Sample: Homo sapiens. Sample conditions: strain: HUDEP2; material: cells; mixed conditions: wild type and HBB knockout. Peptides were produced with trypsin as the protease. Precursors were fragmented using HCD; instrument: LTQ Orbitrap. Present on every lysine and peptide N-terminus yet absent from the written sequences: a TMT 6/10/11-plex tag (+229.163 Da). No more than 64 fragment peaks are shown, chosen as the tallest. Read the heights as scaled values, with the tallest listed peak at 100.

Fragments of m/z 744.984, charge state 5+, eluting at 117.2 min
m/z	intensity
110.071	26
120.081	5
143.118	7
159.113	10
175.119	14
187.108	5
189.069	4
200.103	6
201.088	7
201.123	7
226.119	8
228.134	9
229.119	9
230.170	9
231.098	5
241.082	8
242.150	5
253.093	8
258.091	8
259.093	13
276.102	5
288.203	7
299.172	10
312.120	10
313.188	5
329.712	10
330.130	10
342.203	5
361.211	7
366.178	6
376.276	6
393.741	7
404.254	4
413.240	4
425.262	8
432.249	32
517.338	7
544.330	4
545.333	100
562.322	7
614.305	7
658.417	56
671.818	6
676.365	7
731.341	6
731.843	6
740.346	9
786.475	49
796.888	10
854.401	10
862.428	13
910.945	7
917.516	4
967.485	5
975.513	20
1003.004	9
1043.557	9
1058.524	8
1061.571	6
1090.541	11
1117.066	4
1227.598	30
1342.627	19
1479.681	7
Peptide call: MALIQMGSVEEAVQALIDLHN(deam)HDLGENHHLR
Match confidence: 99%
PTMs: deamidation on N21
Calculated mass: 3719.8715 Da
Share of listed intensity explained: 93%
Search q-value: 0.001
Protein match: Polypyrimidine tract-binding protein 1 (PTBP1, P26599)
Measured neutral mass: 3719.884 Da
Peaks accounted for: 175.119 is y1+, 288.203 is y2+, 425.262 is y3+, 562.322 is y4+, 676.365 is y5+, 862.428 is y7+, 975.513 is y8+, 1090.541 is y9+, 1227.598 is y10+, 614.305 is y10++, 1342.627 is y11+, 671.818 is y11++, 1479.681 is y12+, 740.346 is y12++, 796.888 is y13++, 854.401 is y14++, 910.945 is y15++, 967.485 is y16++, 1003.004 is y17++, 361.211 is b1+, 432.249 is b2+, 545.333 is b3+, 658.417 is b4+, 786.475 is b5+, 917.516 is b6+, 1061.571 is b8+, 731.341 is y12-H2O++, 1058.524 is y18-NH3++, 1043.557 is b8-H2O+, 404.254 is a2+, 517.338 is a3+, 159.113 is SV-CO internal, 187.108 is SV internal, 189.069 is MG internal, 200.103 is QA internal, 201.088 is EA internal, 201.123 is VE-CO internal, 228.134 is VQ internal, 229.119 is VE internal, 231.098 is EE-CO internal, 241.082 is EE-H2O internal, 242.150 is IQ internal, 253.093 is HN(deam) internal, 258.091 is MGS-H2O internal, 259.093 is EE internal, 276.102 is MGS internal, 299.172 is AVQ internal, 312.120 is EEA-H2O internal, 313.188 is QAL internal, 330.130 is EEA internal, 342.203 is LID internal, 366.178 is DLH internal, 413.240 is ALID internal, 110.071 is imm H, 230.170 is tag ion, 731.843 is y12-H2O++ isotope